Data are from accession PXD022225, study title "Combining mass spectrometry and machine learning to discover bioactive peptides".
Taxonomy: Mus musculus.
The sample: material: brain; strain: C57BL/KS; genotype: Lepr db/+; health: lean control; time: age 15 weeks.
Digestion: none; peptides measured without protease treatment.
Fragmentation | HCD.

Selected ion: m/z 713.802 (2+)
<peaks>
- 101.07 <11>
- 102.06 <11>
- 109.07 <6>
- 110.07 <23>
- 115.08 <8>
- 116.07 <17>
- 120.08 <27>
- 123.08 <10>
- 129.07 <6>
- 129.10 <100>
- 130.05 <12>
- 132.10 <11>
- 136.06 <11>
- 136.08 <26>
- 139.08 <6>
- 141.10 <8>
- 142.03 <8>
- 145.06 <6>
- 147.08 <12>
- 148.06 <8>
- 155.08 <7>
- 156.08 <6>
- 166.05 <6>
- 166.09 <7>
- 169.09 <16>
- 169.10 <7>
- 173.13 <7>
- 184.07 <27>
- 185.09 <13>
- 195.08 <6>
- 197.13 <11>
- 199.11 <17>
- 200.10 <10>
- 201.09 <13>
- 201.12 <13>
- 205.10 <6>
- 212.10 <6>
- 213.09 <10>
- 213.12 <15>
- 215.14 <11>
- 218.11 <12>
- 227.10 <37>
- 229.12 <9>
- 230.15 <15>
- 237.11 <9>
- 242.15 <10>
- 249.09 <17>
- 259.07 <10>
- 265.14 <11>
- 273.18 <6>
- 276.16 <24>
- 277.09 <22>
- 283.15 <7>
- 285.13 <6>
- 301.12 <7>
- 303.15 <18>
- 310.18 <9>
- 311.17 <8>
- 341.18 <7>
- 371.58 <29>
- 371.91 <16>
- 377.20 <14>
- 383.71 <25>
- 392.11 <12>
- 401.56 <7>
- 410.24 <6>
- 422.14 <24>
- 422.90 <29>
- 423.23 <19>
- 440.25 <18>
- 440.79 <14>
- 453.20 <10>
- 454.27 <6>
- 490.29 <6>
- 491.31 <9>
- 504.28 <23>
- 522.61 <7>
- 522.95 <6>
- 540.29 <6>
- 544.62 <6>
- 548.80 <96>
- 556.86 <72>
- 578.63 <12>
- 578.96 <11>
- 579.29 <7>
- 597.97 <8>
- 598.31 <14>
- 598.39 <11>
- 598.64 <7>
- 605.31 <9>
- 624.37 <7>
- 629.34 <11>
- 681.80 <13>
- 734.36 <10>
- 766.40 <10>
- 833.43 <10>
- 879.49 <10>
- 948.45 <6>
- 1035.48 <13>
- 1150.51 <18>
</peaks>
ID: M(+15.99)EDSDVEDLTKE (90%)
Modifications: oxidation on M1; Molecular formula: C56H91N13O28S; Calculated mass: 1425.5817 Da; Share of listed intensity explained: 16%; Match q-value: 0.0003; Species: Mus musculus; Observed mass: 1425.589 Da; Residues the ladder does not order: M1-E2
Ions assigned: [(276.16, "y_2+"), (277.09, "b_2+"), (1150.51, "y_10+"), (249.09, "a_2+"), (377.20, "y_3+"), (1035.48, "y_9+"), (681.80, "precursor-CH4SO++"), (392.11, "b_3+"), (130.05, "y_1-H2O+"), (102.06, "immonium E"), (833.43, "y_7+"), (213.09, "b_2-CH4SO+"), (259.07, "b_2-H2O+"), (734.36, "y_6+"), (605.31, "y_5+"), (148.06, "y_1+"), (490.29, "y_4+"), (948.45, "y_8+")]